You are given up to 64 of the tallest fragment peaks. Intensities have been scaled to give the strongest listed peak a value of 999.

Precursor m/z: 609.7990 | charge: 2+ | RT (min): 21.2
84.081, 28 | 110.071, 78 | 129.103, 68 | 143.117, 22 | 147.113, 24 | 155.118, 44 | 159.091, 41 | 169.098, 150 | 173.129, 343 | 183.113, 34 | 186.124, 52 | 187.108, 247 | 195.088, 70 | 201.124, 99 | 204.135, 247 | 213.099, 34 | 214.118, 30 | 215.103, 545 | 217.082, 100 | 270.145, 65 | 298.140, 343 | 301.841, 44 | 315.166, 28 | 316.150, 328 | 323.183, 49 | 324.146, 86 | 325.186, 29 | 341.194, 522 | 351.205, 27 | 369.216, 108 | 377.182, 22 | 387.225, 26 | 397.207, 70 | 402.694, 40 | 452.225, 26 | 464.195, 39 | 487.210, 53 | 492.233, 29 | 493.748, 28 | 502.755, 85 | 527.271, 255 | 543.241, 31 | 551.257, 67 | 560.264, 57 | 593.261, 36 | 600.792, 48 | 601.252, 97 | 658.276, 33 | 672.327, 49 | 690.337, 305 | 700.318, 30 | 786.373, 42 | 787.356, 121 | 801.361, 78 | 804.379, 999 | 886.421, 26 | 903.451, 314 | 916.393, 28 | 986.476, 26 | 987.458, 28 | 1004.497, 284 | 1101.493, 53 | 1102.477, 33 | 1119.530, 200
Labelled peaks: 147.113 [y1 +K]; 204.135 [y2 +G]; 341.194 [y3 +H]; 527.271 [y4 +W]; 690.337 [y5 +Y]; 804.379 [y6 +N]; 402.694 [y6++]; 903.451 [y7 +V]; 452.225 [y7++]; 1004.497 [y8 +T]; 502.755 [y8++]; 1119.530 [y9 +D]; 560.264 [y9++]; 215.103 [b2 +VD]; 316.150 [b3 +T]; 129.103 [y1-H2O]; 186.124 [y2-H2O]; 323.183 [y3-H2O]; 787.356 [y6-NH3]; 886.421 [y7-NH3]; 986.476 [y8-H2O]; 493.748 [y8-H2O++]; 551.257 [y9-H2O++]; 298.140 [b3-H2O]; 397.207 [b4-H2O]; 187.108 [a2]; 600.792 [precursor-H2O++]; 173.129 [int(TV-CO)]; 183.113 [int(TV-H2O)]; 195.088 [int(HG)]; 201.124 [int(TV)]; 214.118 [int(VN)]; 217.082 [int(DT)]; 315.166 [int(TVN)]; 324.146 [int(WH)]; 377.182 [int(VNY)]; 464.195 [int(NYW)]; 487.210 [int(YWH)]; 601.252 [int(NYWH)]; 84.081 [Imm-K-NH3]; 110.071 [Imm-H]; 159.091 [Imm-W]
First choice: VDTVNYWHGK (confidence 99%)
Modifications: none; Elemental formula: C56H79N15O16; Monoisotopic mass: 1217.5829 Da; Intensity explained: 86%; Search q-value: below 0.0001; Taxon: Sordaria macrospora; Measured neutral mass: 1217.583 Da; Residues whose order the peaks leave open: none

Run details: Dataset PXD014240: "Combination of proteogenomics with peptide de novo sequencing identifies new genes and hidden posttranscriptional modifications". Sample: Sordaria macrospora. The sample: strain: R19027 (wild type); genotype: wild type; genome: PRJNA391581; material: mycelium; time: 7 days; medium: BMM liquid medium; method: trypsin digestion, pH 8. The digesting enzyme was trypsin.